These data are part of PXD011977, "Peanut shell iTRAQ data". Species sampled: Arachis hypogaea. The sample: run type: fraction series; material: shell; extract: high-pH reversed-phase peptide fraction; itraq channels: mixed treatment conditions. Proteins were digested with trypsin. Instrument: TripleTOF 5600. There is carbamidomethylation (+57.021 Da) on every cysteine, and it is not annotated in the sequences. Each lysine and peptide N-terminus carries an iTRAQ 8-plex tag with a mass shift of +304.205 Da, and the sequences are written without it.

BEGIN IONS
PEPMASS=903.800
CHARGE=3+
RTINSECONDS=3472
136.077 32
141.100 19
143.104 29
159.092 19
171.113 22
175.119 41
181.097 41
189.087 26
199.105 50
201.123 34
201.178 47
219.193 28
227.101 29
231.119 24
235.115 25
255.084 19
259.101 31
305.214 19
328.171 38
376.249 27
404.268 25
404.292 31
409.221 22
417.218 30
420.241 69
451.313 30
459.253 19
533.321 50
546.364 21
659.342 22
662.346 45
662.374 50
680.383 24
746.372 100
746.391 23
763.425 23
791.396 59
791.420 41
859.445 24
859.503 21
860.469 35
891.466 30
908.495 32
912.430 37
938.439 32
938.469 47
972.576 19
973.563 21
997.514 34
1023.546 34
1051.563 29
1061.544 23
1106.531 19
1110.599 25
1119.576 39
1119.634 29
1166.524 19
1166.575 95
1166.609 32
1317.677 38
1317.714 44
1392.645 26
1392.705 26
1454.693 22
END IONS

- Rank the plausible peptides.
  DLEEFLDPEPTFLLSELNQR
Confidence: 0.99

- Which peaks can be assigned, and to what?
  y1 = 175.119; intact tag = 305.214; y3 = 417.218; b1 = 420.241; b2 = 533.321; y5 = 659.342; b3 = 662.374; y6 = 746.372; b4 = 791.420; b5 = 938.469; b6 = 1051.563; y9 = 1119.634; b7 = 1166.575; y11 = 1317.714; b9 = 1392.705